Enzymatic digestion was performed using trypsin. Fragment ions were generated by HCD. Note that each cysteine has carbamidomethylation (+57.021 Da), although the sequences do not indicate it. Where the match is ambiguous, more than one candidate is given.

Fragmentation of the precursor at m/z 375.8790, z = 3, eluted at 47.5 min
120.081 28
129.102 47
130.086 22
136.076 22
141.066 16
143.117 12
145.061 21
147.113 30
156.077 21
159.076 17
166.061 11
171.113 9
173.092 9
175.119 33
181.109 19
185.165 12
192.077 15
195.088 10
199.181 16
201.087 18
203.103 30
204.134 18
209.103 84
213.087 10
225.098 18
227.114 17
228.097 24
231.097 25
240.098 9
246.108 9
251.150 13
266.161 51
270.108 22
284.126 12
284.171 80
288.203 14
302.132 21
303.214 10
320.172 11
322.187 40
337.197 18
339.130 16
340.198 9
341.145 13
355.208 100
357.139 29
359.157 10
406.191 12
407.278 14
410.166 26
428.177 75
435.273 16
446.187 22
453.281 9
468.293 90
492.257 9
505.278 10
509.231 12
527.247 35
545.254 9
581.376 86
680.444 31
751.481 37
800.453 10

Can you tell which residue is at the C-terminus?
K (lysine).

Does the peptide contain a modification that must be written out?
No modifications to list.

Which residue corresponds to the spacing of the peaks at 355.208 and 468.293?
Difference 113.085, in line with leucine or isoleucine (L/I) (residue mass 113.084).

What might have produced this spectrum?
SGTEAVLIAHK
Probability: 99%

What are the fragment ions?
y(3) 355.208; y(4) 468.293; y(5) 581.376; int. AH 209.103; y(2) 284.171; b(5)-H2O 428.177; y(2)-H2O 266.161; y(1)-H2O 129.102; int. IAH 322.187; y(7) 751.481; b(6)-H2O 527.247; y(6) 680.444; int. TE-CO 203.103; y(1) 147.113; b(4)-H2O 357.139; int. TE 231.097; b(3)-H2O 228.097; y(1)-NH3 130.086; b(5) 446.187; b(2) 145.061; int. TEA 302.132; int. AH-CO 181.109; y(3)-H2O 337.197; int. EA 201.087; int. GT 159.076; int. GT-H2O 141.066; int. LIAH 435.273; int. TEA-H2O 284.126; int. AV-CO 143.117; int. TE-H2O 213.087; int. GTEA 359.157; b(6) 545.254; int. AV 171.113; b(3) 246.108; int. EA-CO 173.092

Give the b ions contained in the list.
b2, b3, b5 and b6.